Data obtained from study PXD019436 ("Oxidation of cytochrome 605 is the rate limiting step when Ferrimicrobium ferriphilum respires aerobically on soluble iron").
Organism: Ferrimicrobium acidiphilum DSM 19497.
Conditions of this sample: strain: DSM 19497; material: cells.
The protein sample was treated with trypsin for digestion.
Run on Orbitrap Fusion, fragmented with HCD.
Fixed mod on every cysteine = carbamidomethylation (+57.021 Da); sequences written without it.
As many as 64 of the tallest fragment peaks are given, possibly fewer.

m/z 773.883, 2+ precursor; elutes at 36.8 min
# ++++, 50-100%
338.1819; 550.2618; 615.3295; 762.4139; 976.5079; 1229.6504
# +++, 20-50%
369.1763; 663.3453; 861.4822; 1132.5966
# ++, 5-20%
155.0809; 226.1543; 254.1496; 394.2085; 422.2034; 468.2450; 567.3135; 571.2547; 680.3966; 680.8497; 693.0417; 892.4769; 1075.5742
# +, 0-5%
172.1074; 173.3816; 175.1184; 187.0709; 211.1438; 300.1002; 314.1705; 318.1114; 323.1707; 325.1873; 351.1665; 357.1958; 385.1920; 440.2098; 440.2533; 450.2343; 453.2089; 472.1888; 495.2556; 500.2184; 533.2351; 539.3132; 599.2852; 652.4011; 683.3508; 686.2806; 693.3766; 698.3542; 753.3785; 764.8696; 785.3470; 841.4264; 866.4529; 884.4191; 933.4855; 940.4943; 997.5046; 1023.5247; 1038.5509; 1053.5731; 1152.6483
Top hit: ADMPGVDVVLPDYR 99%
Modified residues: none | Formula: C68H107N17O22S | Monoisotopic mass: 1545.7497 Da | Intensity explained: 85% | Backbone bonds with an ion: 12 of 13 | Taxon: Ferrimicrobium acidiphilum | Observed mass: 1545.751 Da
Matched peaks: y1 at 175.12; y2 at 338.18; y3 at 453.21; y4 at 550.26; y5 at 663.35; y6 at 762.41; y7 at 861.48; y8 at 976.51; y9 at 1075.57; y10 at 1132.60; y11 at 1229.65; y11^2+ at 615.33; y12^2+ at 680.85; b2 at 187.07; b3 at 318.11; b5 at 472.19; b6 at 571.25; b7 at 686.28; b8 at 785.35; b9 at 884.42; b10 at 997.50; y4-17 at 533.24; b3-18 at 300.10; parent-18^2+ at 764.87; internal PG at 155.08; internal LP at 211.14; internal PGV at 254.15; internal VDV at 314.17; internal PGVD at 369.18; internal MPGV at 385.19; internal PGVDV at 468.25; internal PGVDVV at 567.31